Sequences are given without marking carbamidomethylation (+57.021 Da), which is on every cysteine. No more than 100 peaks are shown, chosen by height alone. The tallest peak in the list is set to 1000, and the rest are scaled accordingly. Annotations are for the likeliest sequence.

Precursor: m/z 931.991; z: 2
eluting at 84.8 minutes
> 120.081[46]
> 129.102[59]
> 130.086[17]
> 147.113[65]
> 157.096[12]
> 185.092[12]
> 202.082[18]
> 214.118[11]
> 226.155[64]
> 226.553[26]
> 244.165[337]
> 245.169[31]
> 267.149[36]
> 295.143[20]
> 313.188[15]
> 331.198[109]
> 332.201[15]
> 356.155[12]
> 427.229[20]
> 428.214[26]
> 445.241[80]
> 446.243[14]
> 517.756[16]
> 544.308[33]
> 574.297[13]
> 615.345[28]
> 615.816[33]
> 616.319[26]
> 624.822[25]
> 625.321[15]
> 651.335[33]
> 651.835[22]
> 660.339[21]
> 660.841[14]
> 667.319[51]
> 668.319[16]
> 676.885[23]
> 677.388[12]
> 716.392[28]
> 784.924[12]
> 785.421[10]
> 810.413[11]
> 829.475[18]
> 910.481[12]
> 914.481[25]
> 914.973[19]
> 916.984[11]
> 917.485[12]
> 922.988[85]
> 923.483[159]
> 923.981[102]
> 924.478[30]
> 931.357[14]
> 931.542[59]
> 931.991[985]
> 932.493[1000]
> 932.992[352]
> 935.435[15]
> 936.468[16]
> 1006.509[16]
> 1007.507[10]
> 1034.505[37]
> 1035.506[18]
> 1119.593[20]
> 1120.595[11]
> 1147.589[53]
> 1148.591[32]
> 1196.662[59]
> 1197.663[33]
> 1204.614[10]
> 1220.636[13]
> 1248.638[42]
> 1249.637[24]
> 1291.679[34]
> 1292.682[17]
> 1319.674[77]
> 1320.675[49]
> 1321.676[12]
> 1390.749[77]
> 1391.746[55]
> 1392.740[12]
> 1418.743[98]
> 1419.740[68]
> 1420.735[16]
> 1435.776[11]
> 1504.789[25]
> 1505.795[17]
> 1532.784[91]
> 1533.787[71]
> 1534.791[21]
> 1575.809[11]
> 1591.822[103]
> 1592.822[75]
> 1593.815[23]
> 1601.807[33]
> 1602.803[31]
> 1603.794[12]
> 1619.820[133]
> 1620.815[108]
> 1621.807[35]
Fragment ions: 147.113 (y1), 244.165 (y2), 331.198 (y3), 445.241 (y4), 544.308 (y5), 615.345 (y6), 716.392 (y7), 829.475 (y8), 1196.662 (y12), 676.885 (y13 2+), 784.924 (y15 2+), 295.143 (b2), 667.319 (b5), 935.435 (b8), 1034.505 (b9), 517.756 (b9 2+), 1147.589 (b10), 574.297 (b10 2+), 1248.638 (b11), 624.822 (b11 2+), 1319.674 (b12), 660.339 (b12 2+), 1418.743 (b13), 1532.784 (b14), 1619.820 (b15), 810.413 (b15 2+), 129.102 (y1-H2O), 130.086 (y1-NH3), 226.155 (y2-H2O), 313.188 (y3-H2O), 427.229 (y4-H2O), 428.214 (y4-NH3), 615.816 (b11-H2O 2+), 651.335 (b12-H2O 2+), 1601.807 (b15-H2O), 267.149 (a2), 1006.509 (a9), 1119.593 (a10), 1220.636 (a11), 1291.679 (a12), 1390.749 (a13), 1504.789 (a14), 1591.822 (a15), 922.988 (precursor-H2O 2+), 923.483 (precursor-NH3 2+), 931.991 (precursor 2+), 157.096 (internal SP-CO), 185.092 (internal SP), 202.082 (internal NS), 214.118 (internal NV), 120.081 (Imm-F), 245.169 (y2 isotope), 332.201 (y3 isotope), 446.243 (y4 isotope), 616.319 (b11-H2O 2+ isotope), 625.321 (b11 2+ isotope), 651.835 (b12-H2O 2+ isotope), 660.841 (b12 2+ isotope), 668.319 (b5 isotope), 677.388 (y13 2+ isotope), 785.421 (y15 2+ isotope), 923.981 (precursor-NH3 2+ isotope), 924.478 (precursor-NH3 2+ 2nd isotope), 932.493 (precursor 2+ isotope), 932.992 (precursor 2+ 2nd isotope), 1007.507 (a9 isotope), 1035.506 (b9 isotope), 1120.595 (a10 isotope), 1148.591 (b10 isotope), 1197.663 (y12 isotope), 1249.637 (b11 isotope), 1292.682 (a12 isotope), 1320.675 (b12 isotope), 1321.676 (b12 2nd isotope), 1391.746 (a13 isotope), 1392.740 (a13 2nd isotope), 1419.740 (b13 isotope), 1420.735 (b13 2nd isotope), 1505.795 (a14 isotope), 1533.787 (b14 isotope), 1534.791 (b14 2nd isotope), 1592.822 (a15 isotope), 1593.815 (a15 2nd isotope), 1602.803 (b15-H2O isotope), 1603.794 (b15-H2O 2nd isotope), 1620.815 (b15 isotope), 1621.807 (b15 2nd isotope)
Call: FFSERPGNVLTAVNSPK (99%)
Elemental formula: C84H131N23O25; Bonds covered: 12 of 16; Measured neutral mass: 1861.967 Da; Specificity: one end was not made by the enzyme

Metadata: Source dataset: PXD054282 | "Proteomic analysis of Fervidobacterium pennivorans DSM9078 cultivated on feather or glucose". The origin of the sample is Fervidobacterium pennivorans DSM 9078. Digestion was done with trypsin. Instrument | Orbitrap Exploris 480.